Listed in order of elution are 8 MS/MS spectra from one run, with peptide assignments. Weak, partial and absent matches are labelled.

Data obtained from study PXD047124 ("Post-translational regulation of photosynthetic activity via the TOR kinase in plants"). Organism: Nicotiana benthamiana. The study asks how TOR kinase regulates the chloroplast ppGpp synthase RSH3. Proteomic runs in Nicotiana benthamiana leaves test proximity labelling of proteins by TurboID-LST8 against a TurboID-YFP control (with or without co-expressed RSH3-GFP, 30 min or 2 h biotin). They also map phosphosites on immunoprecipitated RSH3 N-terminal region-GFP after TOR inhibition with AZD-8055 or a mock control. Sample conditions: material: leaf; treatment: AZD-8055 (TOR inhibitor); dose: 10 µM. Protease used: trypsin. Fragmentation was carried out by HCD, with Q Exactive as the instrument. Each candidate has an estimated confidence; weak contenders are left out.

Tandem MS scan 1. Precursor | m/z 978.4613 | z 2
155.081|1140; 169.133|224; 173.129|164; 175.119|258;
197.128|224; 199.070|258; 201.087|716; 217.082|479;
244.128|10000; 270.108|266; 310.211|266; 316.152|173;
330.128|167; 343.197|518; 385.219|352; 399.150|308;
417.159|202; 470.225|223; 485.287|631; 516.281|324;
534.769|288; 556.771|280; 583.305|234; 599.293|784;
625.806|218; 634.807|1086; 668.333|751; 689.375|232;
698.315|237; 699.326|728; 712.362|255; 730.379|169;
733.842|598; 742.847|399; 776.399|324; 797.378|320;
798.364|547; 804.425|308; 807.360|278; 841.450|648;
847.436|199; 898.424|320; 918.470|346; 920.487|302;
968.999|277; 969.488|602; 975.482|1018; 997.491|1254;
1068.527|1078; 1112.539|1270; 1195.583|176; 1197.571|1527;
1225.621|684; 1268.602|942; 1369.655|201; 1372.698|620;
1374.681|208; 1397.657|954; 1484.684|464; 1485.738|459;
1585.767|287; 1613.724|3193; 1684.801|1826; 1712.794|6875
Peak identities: 244.13 [y3 +PGA], 343.20 [y4 +V], 385.22 [b3 +LDR], 668.33 [b6 +PAD], 797.38 [b7 +E], 898.42 [b8 +T], 997.49 [b9 +V], 1068.53 [b10 +A], 534.77 [b10++], 1197.57 [b11 +E], 599.29 [b11++], 1268.60 [b12 +A], 634.81 [b12++], 1397.66 [b13 +E], 699.33 [b13++], 1484.68 [b14 +S], 742.85 [b14++], 1613.72 [b15 +E], 807.36 [b15++], 1712.79 [b16 +V], 625.81 [b12-H2O++], 733.84 [b14-H2O++], 798.36 [b15-H2O++], 1369.66 [a13], 1684.80 [a16], 155.08 [internal PG], 169.13 [internal VP-CO], 197.13 [internal VP], 199.07 [internal ES-H2O], 201.09 [internal AE], 217.08 [internal ES], 316.15 [internal SEV], 330.13 [internal EAE], 417.16 [internal ADET]
What it could be:
1) LDRPADETVAEAESEVPGA	favoured

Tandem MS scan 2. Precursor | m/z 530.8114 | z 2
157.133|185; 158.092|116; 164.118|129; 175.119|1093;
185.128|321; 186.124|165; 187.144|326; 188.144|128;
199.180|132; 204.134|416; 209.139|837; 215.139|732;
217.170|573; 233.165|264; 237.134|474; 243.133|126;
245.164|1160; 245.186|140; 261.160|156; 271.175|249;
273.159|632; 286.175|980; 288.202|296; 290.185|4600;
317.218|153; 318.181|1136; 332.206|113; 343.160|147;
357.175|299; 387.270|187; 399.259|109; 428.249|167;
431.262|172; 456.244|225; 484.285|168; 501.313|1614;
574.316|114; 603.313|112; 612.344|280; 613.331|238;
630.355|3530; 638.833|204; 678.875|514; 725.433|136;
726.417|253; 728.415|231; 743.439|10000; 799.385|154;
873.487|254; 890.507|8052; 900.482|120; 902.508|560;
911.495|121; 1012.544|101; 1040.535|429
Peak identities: 175.12 [y1 +R], 288.20 [y2 +I], 387.27 [y3 +V], 501.31 [y4 +N], 630.36 [y5 +E], 743.44 [y6 +L], 890.51 [y7 +F], 318.18 [b2 +[Carbamidomethyl]-IF], 431.26 [b3 +L], 158.09 [y1-NH3], 271.18 [y2-NH3], 484.29 [y4-NH3], 612.34 [y5-H2O], 613.33 [y5-NH3], 725.43 [y6-H2O], 726.42 [y6-NH3], 873.49 [y7-NH3], 290.19 [a2], 215.14 [internal LE-CO], 233.17 [internal FL-CO], 243.13 [internal LE], 261.16 [internal FL], 343.16 [internal ENV], 357.18 [internal LEN], 456.24 [internal LENV]
What it could be:
1) [Carbamidomethyl]-IFLENVIR	probable

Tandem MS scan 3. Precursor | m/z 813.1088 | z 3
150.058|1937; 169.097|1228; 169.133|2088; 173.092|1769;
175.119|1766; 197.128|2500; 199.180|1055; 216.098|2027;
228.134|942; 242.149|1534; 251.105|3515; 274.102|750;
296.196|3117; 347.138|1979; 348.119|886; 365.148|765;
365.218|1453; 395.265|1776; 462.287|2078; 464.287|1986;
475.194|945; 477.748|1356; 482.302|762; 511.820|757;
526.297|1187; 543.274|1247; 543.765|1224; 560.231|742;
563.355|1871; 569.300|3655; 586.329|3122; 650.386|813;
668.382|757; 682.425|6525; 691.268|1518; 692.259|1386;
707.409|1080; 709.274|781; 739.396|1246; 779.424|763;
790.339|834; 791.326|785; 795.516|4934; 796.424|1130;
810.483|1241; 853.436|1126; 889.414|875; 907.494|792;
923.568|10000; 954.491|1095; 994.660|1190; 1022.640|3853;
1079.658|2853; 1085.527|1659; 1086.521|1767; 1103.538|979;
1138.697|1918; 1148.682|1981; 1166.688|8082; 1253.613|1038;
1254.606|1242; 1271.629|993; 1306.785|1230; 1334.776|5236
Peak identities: 150.06 [y1 +M], 251.11 [y2 +T], 365.15 [y3 +N], 1103.54 [y11], 1271.63 [y13 +PA], 682.43 [b6], 923.57 [b8 +LQ], 462.29 [b8++], 1022.64 [b9 +V], 511.82 [b9++], 1079.66 [b10 +G], 1166.69 [b11 +S], 1334.78 [b13 +PA], 347.14 [y3-H2O], 348.12 [y3-NH3], 475.19 [y5-H2O], 691.27 [y7-H2O], 692.26 [y7-NH3], 790.34 [y8-H2O], 791.33 [y8-NH3], 889.41 [y9-H2O], 1085.53 [y11-H2O], 1086.52 [y11-NH3], 1253.61 [y13-H2O], 1254.61 [y13-NH3], 1148.68 [b11-H2O], 707.41 [b14-H2O++], 199.18 [a2], 1138.70 [a11], 1306.79 [a13], 169.10 [internal PA], 169.13 [internal PV-CO], 197.13 [internal PV], 216.10 [internal NT], 228.13 [internal QV], 242.15 [internal LQ], 274.10 [internal SEG], 296.20 [internal PVV], 365.22 [internal PAPV], 395.27 [internal PVVV], 464.29 [internal PAPVV], 563.36 [internal PAPVVV]
What it could be:
1) IIRDAILQVGSPAPVVVSEGANTM	probable

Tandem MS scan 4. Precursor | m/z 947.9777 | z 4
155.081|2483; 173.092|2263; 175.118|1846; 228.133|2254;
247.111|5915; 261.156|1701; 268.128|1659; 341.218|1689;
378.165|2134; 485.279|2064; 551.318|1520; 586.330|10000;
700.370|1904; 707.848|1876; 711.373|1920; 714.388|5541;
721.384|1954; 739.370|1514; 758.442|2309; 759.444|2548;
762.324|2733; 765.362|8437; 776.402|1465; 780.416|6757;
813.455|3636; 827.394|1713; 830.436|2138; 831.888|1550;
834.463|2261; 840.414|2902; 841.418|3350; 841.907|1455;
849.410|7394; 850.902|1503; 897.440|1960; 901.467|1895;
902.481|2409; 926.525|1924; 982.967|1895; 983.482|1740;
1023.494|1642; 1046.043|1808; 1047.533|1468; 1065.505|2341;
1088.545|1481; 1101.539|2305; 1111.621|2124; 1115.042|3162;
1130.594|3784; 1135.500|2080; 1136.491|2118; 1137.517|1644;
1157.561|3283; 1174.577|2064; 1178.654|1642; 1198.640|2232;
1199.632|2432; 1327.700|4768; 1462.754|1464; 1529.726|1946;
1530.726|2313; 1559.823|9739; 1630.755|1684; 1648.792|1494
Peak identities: 261.16 [y3 +GGK], 721.38 [y7], 834.46 [y8 +L], 1462.75 [y14], 1559.82 [y15 +P], 780.42 [y15++], 1046.04 [y20++], 983.48 [y28+++], 739.37 [b6], 840.41 [b7 +T], 897.44 [b8 +G], 1157.56 [b10 +PY], 707.85 [b12++ +KE], 1529.73 [b13 +D], 765.36 [b13++], 849.41 [b15++ +PA], 1065.51 [b19++], 1115.04 [b20++ +V], 982.97 [b18-H2O++], 711.37 [a6], 841.42 [b7 isotope], 1530.73 [b13 isotope]
What it could be:
1) RNPEEITGPYKEDPAPTSFVPGASYHLLIEAFGGK picked at isotope +1	probable

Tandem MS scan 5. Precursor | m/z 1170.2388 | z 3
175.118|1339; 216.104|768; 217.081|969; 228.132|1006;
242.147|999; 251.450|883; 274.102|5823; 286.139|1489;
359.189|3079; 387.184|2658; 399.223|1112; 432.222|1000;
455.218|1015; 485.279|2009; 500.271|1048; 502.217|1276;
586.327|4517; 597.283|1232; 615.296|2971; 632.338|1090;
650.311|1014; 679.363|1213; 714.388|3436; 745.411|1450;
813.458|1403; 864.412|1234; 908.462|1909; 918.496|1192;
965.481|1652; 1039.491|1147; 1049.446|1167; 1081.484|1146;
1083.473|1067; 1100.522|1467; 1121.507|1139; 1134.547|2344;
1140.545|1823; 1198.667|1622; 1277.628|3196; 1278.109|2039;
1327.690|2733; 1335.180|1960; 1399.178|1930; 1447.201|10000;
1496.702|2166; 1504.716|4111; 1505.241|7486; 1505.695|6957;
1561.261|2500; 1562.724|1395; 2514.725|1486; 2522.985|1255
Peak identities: 432.22 [y5], 1134.55 [y11], 1277.63 [y23++], 1447.20 [y26++ +PEL], 1561.26 [y28++ +LD], 217.08 [b2 +TD], 274.10 [b3 +G], 387.18 [b4 +L], 500.27 [b5 +L], 615.30 [b6 +D], 1504.72 [b13], 597.28 [b6-H2O], 359.19 [a4], 286.14 [internal DGL], 399.22 [internal DGLL]
What it could be:
1) TDGLLDPELFQQFAIVDREADFENALQNGGGK picked at isotope +1	probable

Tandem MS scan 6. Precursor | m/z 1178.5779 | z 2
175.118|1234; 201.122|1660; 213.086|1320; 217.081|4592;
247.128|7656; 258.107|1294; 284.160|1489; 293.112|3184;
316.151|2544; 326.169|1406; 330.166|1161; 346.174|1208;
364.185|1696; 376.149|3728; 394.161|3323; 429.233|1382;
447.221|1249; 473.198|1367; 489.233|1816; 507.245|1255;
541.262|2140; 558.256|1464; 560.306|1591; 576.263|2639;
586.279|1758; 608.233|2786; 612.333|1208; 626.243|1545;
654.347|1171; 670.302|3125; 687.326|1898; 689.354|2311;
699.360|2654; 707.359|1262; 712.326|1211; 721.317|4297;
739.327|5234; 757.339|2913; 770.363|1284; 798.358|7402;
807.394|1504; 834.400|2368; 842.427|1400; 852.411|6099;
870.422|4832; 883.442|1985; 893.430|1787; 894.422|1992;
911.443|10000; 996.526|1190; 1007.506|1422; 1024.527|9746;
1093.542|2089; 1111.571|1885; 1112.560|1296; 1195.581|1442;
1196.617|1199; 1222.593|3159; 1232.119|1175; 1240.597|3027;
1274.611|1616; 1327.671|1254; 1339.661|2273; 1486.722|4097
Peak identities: 247.13 [y2 +VE], 1486.72 [y13], 293.11 [b2 +YE], 394.16 [b3 +T], 507.25 [b4 +L], 757.34 [b6 +SY], 870.42 [b7 +L], 1195.58 [b10 +PDL], 376.15 [b3-H2O], 489.23 [b4-H2O], 576.26 [b5-H2O], 739.33 [b6-H2O], 852.41 [b7-H2O], 842.43 [a7], 316.15 [internal DLS], 326.17 [internal LPD], 330.17 [internal LSE], 346.17 [internal LSY-H2O], 364.19 [internal LSY], 429.23 [internal LSEV], 473.20 [internal SQEQ], 541.26 [internal PDLSQ], 670.30 [internal PDLSQE]
What it could be:
1) YETLSYLPDLSQEQLLSEVE	probable

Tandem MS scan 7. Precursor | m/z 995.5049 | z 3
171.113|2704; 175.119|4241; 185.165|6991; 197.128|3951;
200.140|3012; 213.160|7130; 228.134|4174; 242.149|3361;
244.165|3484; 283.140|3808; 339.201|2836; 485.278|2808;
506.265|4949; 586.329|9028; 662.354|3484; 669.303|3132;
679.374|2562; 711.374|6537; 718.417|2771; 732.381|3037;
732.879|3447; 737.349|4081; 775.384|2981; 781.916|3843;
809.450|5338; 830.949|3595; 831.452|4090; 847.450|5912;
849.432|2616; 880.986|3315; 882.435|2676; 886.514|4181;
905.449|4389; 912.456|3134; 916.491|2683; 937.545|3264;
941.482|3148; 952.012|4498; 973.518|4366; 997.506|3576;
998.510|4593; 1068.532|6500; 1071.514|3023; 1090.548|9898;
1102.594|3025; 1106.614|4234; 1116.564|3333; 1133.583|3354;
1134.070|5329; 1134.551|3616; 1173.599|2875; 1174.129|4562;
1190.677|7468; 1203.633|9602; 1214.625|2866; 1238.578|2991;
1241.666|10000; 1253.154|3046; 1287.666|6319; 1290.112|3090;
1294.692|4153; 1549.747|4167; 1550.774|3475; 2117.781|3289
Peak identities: 506.27 [y4], 718.42 [y6 +LV], 847.45 [y7 +E], 1090.55 [y9 +NE], 1203.63 [y10 +L], 912.46 [y15++], 213.16 [b2 +IV], 886.51 [b8], 1102.59 [b10 +SE], 1287.67 [b12 +GQ], 1549.75 [b14 +FD], 775.38 [b14++], 1068.53 [b19++], 185.17 [a2]
What it could be:
1) IVVFRDGVSEGQFDMVLNEELVDLMK picked at isotope +2	probable

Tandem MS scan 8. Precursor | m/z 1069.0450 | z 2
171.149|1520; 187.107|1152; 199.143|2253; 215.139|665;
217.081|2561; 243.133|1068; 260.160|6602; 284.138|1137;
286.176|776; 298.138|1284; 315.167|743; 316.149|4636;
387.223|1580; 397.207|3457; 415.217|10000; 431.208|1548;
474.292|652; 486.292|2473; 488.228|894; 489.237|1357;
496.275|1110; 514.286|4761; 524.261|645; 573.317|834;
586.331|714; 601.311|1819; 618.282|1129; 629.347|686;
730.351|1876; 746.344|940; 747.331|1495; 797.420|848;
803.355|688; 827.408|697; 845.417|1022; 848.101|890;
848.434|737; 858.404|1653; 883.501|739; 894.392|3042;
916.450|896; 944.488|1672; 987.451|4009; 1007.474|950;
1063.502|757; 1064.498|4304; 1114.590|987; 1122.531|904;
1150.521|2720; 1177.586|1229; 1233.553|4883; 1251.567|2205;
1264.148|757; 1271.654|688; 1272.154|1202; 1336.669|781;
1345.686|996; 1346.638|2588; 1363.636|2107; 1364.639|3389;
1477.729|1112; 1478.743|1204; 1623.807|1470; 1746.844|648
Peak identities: 260.16 [y2 +LQ], 474.29 [y4 +TL], 1623.81 [y13], 199.14 [b2 +VV], 286.18 [b3 +S], 415.22 [b4 +E], 514.29 [b5 +V], 797.42 [b7 +PW], 944.49 [b8 +F], 1114.59 [b10 +GI], 243.13 [y2-NH3], 397.21 [b4-H2O], 496.28 [b5-H2O], 1746.84 [b15-H2O], 171.15 [a2], 387.22 [a4], 486.29 [a5], 298.14 [internal VSE-H2O], 316.15 [internal VSE], 431.21 [internal PWF], 488.23 [internal PWFG], 601.31 [internal PWFGI], 730.35 [internal PWFGIE]
What it could be:
1) VVSEVPWFGIEQEYTLLQ	secure